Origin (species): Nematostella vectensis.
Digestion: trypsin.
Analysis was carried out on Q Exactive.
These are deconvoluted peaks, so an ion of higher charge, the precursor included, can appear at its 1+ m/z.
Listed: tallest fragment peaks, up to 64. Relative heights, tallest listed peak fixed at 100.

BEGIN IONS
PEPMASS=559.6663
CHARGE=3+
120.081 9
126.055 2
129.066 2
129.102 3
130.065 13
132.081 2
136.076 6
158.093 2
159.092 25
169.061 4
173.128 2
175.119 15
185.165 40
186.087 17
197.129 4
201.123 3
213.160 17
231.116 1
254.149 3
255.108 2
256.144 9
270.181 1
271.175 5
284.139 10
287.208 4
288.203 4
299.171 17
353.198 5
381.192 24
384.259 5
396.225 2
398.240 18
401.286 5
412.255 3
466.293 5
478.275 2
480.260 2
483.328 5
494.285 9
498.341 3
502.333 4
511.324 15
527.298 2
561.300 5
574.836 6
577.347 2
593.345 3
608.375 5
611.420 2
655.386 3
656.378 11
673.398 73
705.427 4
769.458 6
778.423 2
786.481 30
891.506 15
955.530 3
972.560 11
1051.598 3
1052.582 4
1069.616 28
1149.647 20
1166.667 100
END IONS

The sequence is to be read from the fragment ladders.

With a charge of 3+, the precursor at m/z 559.6663 amounts to 1675.977 Da as a neutral molecule.

The y-ion series, read from the C-terminus, with a start of 19.018 (water plus a proton):
y1 175.119: +156.101 = R
y2 288.203: +113.084 = L/I
y3 401.286: +113.083 = L/I
y4 502.333: +101.047 = T
y6 673.398: +171.065 = possibly G + N
y7 786.481: +113.083 = L/I
y8 972.560: +186.079 = W
y9 1069.616: +97.056 = P
y10 1166.667: +97.051 = P
Going from the last y ion to the whole peptide (MH+): 510.32 = residues not identified by this step

b series, reading in from the N-terminus, initial value a proton (1.007):
b2 213.160: +212.153 = possibly L/I + V
b3 270.181: +57.021 = G
b4 398.240: +128.059 = Q
b5 511.324: +113.084 = L/I
b6 608.375: +97.051 = P
b7 705.427: +97.052 = P
b8 891.506: +186.079 = W

Partial sequence: [212.153 Da]GQLPPWL[171.065 Da]TLLR. Mass does not tell L from I, so L stands for either.

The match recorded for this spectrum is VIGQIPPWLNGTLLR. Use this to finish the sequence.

VI weighs 212.152, for the gap of 212.153.
NG weighs 171.064, for the gap of 171.065.
Total: 1675.977 Da calculated, 1675.977 Da from the precursor.

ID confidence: very strong
Assigned peaks:
- y1-NH3, 158.09
- imm(W), 159.09
- y1, 175.12
- a2, 185.17
- int GQ, 186.09
- b2, 213.16
- int PW-CO, 256.14
- b3, 270.18
- y2-NH3, 271.18
- int PW, 284.14
- y2, 288.20
- int IGQ, 299.17
- int PPW, 381.19
- y3-NH3, 384.26
- int GQIP, 396.23
- b4, 398.24
- y3, 401.29
- int IGQI, 412.26
- y8-NH3(2+), 478.28
- a5, 483.33
- y4, 502.33
- b5, 511.32
- y10-H2O(2+), 574.84
- b6, 608.38
- y6-H2O, 655.39
- y6-NH3, 656.38
- y6, 673.40
- b7, 705.43
- y7-NH3, 769.46
- y7, 786.48
- b8, 891.51
- y8-NH3, 955.53
- y8, 972.56
- y9-H2O, 1051.60
- y9-NH3, 1052.58
- y9, 1069.62
- y10-NH3, 1149.65
- y10, 1166.67